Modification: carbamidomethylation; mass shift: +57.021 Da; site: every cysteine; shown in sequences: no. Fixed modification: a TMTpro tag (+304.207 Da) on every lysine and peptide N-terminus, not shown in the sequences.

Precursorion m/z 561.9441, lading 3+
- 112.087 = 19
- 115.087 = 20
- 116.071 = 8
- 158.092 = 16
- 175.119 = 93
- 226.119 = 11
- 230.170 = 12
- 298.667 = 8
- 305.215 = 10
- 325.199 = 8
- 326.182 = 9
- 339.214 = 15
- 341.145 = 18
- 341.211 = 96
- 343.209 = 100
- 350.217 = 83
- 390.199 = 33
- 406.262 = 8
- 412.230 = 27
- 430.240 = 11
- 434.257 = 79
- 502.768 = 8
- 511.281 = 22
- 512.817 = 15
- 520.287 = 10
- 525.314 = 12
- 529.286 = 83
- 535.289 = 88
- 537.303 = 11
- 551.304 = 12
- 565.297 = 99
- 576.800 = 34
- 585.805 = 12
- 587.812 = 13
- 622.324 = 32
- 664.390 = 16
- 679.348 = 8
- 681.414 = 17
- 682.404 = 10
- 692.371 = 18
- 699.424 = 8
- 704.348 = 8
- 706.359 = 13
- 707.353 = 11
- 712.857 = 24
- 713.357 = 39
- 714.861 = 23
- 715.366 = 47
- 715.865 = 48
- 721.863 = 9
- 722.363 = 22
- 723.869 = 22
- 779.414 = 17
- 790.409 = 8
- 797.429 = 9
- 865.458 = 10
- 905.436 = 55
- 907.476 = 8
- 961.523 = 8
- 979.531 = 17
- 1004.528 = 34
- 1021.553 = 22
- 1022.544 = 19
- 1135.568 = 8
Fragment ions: y1 +R 175.119, y3 +PA 343.209, y6^2+ +LRS[Phospho] 390.199, b1 +E 434.257, b2 +M 565.297, b4 +PQ 790.409, b5 +D 905.436, b7^2+ +LR 587.812, y1-NH3 158.092, y3-H2O 325.199, y3-NH3 326.182, y4-H3PO4 412.230, y6-H3PO4 681.414, y6-H3PO4^2+ 341.211, y9-H3PO4 1021.553, y9-H3PO4^2+ 511.281, y10-H3PO4^2+ 576.800, b8-H3PO4^2+ 622.324, a1 406.262, a2 537.303, p-H3PO4^3+ 529.286, int PQ 226.119, int PQD 341.145, imm R-NH3 112.087, tag ion 305.215
Likeliest peptide: EMPQDLRS[Phospho]PAR
Estimated confidence: 99%
Matched intensity: 55%; Cleavages seen: 7 of 10; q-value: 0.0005; Taxon: Homo sapiens; Measured neutral mass: 1682.810 Da

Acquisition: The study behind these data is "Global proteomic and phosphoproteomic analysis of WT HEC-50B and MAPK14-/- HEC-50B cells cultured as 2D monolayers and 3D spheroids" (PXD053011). Species of origin: Homo sapiens. Sample conditions: strain: HEC-50B; material: cells; time: 12 days culture; extract: phosphopeptides (Fe-NTA enrichment); mixed conditions: wild type and MAPK14 knockout, 2D monolayer and 3D spheroid; fraction: 2. The proteins were cleaved with trypsin. Acquired on Orbitrap Exploris 480 with HCD.